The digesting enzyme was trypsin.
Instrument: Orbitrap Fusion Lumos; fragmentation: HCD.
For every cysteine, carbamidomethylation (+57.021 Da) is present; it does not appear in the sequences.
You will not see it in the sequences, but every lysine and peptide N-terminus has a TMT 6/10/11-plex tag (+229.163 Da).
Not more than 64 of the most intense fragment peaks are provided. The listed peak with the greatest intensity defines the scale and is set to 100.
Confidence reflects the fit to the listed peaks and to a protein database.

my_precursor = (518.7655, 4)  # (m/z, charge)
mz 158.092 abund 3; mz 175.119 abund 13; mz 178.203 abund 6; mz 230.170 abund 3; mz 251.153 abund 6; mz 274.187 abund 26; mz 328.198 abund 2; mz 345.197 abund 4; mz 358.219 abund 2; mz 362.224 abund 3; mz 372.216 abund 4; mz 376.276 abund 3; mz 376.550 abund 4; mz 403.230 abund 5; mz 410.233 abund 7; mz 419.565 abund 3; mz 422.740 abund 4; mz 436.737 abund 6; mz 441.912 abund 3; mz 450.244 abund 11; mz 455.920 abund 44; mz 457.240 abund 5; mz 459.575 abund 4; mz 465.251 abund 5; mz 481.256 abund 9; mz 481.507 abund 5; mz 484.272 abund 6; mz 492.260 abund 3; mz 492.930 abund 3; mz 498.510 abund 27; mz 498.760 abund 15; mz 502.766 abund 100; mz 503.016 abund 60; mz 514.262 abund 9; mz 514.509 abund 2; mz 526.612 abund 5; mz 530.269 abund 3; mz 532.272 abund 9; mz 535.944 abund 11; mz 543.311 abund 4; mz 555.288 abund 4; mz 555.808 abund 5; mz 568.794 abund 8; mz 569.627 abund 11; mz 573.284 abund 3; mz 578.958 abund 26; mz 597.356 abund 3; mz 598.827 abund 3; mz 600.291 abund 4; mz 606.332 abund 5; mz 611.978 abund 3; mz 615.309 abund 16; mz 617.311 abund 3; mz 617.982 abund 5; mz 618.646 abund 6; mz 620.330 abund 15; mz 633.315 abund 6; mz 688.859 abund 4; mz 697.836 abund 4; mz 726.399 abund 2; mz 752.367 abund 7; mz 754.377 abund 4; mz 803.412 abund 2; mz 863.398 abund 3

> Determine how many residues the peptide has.
Residue count: 14.

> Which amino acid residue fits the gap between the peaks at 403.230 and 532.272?
That is a gap of 129.042, so it matches glutamate (E) (residue mass 129.043).

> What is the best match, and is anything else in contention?
DRLEEVREHM[Oxidation]EEVR - 0.99

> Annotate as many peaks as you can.
y1-NH3 (158.092), y1 (175.119), tag ion (230.170), b2^2 (251.153), y2 (274.187), b1 (345.197), b4^2 (372.216), b7^3 (376.550), y3 (403.230), b8^3 (419.565), b5^2 (436.737), b9^3 (465.251), b2-NH3 (484.272), precursor-CH4SO^4 (502.766), precursor-CH4SO^4+i (503.016), b10^3 (514.262), precursor-NH3^4 (514.509), y4 (532.272), b7-NH3^2 (555.808), b3-NH3 (597.356), b12^3 (600.291), y5-CH4SO (615.309), b8-NH3^2 (620.330), b13^3 (633.315), b9-NH3^2 (688.859), b4-NH3 (726.399), y6-CH4SO (752.367)

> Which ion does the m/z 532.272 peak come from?
m/z 532.272 corresponds to y4, i.e. the last 4 residues (EEVR), charge 1+.

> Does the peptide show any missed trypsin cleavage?
2, after R2 and R7.

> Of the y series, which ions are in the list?
y1, y2, y3 and y4.

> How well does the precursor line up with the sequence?
The m/z calculates to 518.7653, so the error is +0.5 ppm.